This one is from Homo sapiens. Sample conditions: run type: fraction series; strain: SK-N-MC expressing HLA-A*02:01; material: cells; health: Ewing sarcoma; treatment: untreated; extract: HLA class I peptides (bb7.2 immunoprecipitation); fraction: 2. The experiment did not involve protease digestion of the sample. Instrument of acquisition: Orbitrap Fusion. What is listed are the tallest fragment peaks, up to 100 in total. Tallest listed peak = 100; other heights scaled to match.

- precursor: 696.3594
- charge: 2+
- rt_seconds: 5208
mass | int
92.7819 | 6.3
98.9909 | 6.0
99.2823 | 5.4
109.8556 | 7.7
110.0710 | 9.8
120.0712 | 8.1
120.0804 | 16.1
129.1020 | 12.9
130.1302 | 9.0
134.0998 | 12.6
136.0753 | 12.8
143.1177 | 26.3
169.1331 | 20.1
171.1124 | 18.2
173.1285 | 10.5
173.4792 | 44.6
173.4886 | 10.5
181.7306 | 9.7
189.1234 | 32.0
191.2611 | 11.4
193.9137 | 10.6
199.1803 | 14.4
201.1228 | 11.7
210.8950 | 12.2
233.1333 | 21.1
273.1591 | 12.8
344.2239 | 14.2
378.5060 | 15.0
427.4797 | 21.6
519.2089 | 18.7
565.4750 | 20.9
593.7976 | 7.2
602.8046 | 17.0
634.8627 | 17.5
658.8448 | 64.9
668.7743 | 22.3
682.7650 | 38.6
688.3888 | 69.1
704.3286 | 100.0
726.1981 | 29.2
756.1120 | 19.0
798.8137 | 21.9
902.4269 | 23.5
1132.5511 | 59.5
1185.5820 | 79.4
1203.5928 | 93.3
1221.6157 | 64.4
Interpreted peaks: 189.1234 y2 +LG, 688.3888 y7, 171.1124 b2 +GL, 704.3286 b7, 902.4269 b9 +PT, 1203.5928 b12 +TSL, 1185.5820 b12-H2O, 143.1177 a2, 173.1285 int(SL-CO), 201.1228 int(SL)
Candidate: GLM[+15.9949]GSLEPTTSLLG
Estimated probability: 0.90
Other contenders: -
Mods: oxidation on M3
Elemental formula: C59H102N14O22S
Mass error: +2.1 ppm
From protein: Eukaryotic translation initiation factor 4E transporter (EIF4ENIF1, Q9NRA8)
Location: 546-559
Order not shown by the fragments: G1-L2, M3-E7, P8-T9, T10-L12, L13-G14